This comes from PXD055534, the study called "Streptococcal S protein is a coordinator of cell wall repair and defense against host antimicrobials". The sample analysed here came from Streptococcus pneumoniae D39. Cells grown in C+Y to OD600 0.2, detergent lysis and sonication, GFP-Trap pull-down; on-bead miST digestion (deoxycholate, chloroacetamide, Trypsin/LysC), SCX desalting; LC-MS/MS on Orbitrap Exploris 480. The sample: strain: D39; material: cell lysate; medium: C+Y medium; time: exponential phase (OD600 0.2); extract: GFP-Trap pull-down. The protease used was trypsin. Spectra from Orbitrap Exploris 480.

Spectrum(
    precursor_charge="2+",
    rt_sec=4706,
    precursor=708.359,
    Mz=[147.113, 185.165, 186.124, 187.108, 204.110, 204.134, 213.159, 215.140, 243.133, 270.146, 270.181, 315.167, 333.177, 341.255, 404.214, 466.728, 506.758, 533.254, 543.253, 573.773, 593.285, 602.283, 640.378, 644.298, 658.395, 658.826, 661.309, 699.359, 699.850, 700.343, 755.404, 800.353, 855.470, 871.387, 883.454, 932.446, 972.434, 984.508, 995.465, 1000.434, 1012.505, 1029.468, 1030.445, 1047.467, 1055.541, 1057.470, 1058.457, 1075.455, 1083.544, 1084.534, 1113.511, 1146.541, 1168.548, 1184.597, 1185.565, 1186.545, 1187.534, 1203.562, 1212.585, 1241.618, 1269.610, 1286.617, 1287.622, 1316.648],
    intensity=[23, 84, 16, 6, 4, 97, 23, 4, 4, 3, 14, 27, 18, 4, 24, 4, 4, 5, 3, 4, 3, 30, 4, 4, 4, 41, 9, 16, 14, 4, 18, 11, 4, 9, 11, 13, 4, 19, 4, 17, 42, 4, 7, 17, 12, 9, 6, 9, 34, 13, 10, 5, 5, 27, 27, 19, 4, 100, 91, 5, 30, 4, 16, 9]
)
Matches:
* VIGVDRDQEAEGK 0.99
Mods: none | Monoisotopic mass: 1414.7052 Da | Share of listed intensity explained: 80% | Neutral mass: 1414.703 Da | Peptide ends: one end was not made by the enzyme | Order not shown by the fragments: none
Labelled peaks: y1 = 147.113, a2 = 185.165, y2-H2O = 186.124, y2-NH3 = 187.108, y2 = 204.134, b2 = 213.159, b3 = 270.181, y3-H2O = 315.167, y3 = 333.177, y4 = 404.214, y8^2 = 466.728, b9^2 = 506.758, y5 = 533.254, y10^2 = 573.773, y11^2 = 602.283, b6 = 640.378, y12^2 = 658.826, y6 = 661.309, prec-H2O^2 = 699.359, prec-NH3^2 = 699.850, b7 = 755.404, y8 = 932.446, a9 = 984.508, b9 = 1012.505, y9-H2O = 1029.468, y9-NH3 = 1030.445, y9 = 1047.467, a10 = 1055.541, b10 = 1083.544, y10 = 1146.541, a11 = 1184.597, y11 = 1203.562, b11 = 1212.585, a12 = 1241.618, b12 = 1269.610, y12 = 1316.648